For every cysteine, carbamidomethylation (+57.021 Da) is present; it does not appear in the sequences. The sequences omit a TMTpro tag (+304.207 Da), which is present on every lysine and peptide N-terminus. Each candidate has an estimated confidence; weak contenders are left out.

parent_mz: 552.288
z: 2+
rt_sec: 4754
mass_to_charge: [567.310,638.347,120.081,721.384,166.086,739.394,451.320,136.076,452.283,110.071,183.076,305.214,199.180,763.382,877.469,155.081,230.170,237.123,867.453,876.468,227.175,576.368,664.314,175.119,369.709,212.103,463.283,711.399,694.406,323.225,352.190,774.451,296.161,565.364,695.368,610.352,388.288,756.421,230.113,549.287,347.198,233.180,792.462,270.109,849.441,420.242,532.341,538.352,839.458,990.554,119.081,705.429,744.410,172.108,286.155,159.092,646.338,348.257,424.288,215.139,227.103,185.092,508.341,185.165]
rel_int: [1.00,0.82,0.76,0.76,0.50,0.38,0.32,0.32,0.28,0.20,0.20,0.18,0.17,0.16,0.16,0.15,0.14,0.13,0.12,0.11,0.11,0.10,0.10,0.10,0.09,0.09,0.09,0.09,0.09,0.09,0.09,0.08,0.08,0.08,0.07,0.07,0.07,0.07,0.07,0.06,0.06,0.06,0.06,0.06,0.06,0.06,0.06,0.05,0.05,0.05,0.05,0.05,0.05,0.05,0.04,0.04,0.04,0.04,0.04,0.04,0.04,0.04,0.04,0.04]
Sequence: FDATQAF
Confidence: secure, 98%
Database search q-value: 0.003
Cleavage: one end was not made by the enzyme
Residues whose order the peaks leave open: none
Annotation:
mz,ion
120.081,F immonium
166.086,y1
212.103,int(TQ-H2O)
230.113,int(TQ)
237.123,y2
305.214,intact tag
424.288,a1
452.283,b1
567.310,b2
610.352,a3
638.347,b3
711.399,a4
721.384,b4-H2O
739.394,b4
839.458,a5
849.441,b5-H2O
867.453,b5

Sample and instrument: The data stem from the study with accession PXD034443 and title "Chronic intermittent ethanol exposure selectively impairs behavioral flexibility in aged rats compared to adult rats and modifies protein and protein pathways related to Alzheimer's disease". Source species: Rattus norvegicus. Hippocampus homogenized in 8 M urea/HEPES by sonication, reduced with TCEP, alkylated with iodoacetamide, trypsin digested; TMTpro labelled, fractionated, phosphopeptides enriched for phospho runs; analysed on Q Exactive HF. Experimental condition: material: hippocampus; time: young adult (8 weeks old at start); tmt mix: ethanol gavage and water gavage rats; fraction: 23. Cleavage enzyme: trypsin. Mass spectrometer: Q Exactive HF.